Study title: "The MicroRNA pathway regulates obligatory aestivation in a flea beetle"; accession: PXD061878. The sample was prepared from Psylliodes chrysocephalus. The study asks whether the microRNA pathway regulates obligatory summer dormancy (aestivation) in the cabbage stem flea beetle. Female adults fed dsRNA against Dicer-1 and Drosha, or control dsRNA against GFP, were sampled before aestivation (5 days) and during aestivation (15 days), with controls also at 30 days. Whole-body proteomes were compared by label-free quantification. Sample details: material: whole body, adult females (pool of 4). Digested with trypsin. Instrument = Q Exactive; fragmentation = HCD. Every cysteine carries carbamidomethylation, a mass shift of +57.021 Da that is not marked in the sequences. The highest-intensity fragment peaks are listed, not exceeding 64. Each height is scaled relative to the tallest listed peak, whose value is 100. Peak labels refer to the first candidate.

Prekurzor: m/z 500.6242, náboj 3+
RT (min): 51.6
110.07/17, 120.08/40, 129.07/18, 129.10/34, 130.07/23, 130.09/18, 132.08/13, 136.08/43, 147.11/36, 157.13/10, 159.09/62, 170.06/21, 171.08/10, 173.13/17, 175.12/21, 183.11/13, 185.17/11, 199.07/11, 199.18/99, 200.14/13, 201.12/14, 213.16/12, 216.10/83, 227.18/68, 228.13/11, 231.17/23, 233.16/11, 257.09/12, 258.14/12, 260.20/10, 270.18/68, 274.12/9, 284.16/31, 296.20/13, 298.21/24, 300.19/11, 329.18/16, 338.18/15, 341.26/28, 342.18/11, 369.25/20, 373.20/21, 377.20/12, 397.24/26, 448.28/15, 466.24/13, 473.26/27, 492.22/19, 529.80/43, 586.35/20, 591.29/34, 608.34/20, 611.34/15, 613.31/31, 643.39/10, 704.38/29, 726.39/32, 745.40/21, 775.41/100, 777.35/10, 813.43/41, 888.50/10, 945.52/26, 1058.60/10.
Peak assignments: 147.11: y1+ +K, 608.34: y5+, 745.40: y6+ +H, 373.20: y6++, 945.52: y8+ +SL, 473.26: y8++, 1058.60: y9+ +I, 529.80: y9++, 586.35: y10++ +L, 216.10: b2+ +TN, 329.18: b3+ +L, 129.10: y1-H2O+, 130.09: y1-NH3+, 258.14: y2-NH3+, 199.07: b2-NH3+, 110.07: Imm-H, 120.08: Imm-F
Assignment: TNLLISLHSFVQK [very high]
Elemental formula: C69H114N18O19
Precursor mass error: +0.0 ppm
Matched intensity: 28%
Protein: Glucose-methanol-choline oxidoreductase N-terminal domain-containing protein (PSYICH_LOCUS8905, A0A9P0CX51)
Species: Psylliodes chrysocephalus
Neutral mass: 1498.851 Da
Order not shown by the fragments: T1-N2, S6-L7, S9-Q12
Probable second peptide in the scan: WSLFQYR (2+), giving 175.12: y1+, 274.12: b2+, 338.18: y2+, 466.24: y3+, 613.31: y4+, 726.39: y5+, 813.43: y6+